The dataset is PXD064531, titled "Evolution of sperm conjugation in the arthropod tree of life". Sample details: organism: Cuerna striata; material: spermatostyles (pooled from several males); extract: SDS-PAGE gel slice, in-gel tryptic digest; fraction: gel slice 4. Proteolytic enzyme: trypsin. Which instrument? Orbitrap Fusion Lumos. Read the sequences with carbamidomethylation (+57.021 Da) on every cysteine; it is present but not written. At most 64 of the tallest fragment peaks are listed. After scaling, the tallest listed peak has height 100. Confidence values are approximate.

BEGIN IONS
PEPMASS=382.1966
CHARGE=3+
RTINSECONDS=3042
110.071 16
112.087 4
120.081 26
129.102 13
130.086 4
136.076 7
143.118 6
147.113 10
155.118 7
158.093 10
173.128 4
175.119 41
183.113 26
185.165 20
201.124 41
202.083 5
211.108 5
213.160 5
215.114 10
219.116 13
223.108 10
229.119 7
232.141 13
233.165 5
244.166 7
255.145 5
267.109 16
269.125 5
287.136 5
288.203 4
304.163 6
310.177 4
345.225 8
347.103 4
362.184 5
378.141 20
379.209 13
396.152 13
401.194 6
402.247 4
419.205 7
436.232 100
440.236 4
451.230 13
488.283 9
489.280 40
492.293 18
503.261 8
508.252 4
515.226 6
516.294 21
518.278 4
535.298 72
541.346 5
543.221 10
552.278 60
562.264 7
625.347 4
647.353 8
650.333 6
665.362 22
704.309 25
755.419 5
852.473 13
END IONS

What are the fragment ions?
110.071 imm H, 112.087 imm R-NH3, 120.081 imm F, 158.093 y1-NH3, 175.119 y1, 267.109 b2, 288.203 y2, 378.141 b3-H2O, 396.152 b3, 402.247 y3, 489.280 y4, 515.226 a4, 543.221 b4

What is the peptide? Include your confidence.
#1 HEEFISNIR (firm)